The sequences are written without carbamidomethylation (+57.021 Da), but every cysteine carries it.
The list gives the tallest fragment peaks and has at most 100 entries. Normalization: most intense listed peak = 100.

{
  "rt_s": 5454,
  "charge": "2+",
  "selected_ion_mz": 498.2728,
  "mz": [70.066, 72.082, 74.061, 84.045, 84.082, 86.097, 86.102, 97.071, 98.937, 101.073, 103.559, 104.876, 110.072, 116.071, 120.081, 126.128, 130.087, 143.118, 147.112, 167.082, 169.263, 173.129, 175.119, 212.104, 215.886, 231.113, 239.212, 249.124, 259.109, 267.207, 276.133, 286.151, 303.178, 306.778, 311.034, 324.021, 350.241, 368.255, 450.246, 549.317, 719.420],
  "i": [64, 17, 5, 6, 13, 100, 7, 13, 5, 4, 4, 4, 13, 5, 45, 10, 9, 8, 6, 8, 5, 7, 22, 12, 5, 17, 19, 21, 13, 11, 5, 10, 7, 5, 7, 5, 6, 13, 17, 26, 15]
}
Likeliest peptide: EFGLVFQR
Reliability: near certain, 99%
Could also be: nothing close
Elemental formula: C47H70N12O12; Calculated mass: 994.5236 Da; Mass error: +7.5 ppm; Share of listed intensity explained: 52%; Backbone bonds with an ion: 5 of 7; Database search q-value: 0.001; Protein's organism: Homo sapiens; Precursor neutral mass: 994.531 Da; Residues whose order the peaks leave open: E1-F2, G3-L4
Fragment ions:
ion	m/z
y1	175.119
y2	303.178
y3	450.246
y4	549.317
y6	719.420
y2-NH3	286.151
b2-H2O	259.109
a2	249.124
FQ internal	276.133
imm. V	72.082
imm. E-H2O	84.045
imm. L/I	86.097
imm. Q	101.073
imm. F	120.081

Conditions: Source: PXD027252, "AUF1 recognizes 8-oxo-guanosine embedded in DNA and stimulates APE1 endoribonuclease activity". Sample: Homo sapiens. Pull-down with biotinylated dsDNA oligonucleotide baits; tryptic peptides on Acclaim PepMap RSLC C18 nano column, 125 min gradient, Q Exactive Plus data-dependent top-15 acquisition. Digest: trypsin. Tandem mass spectra were obtained by HCD.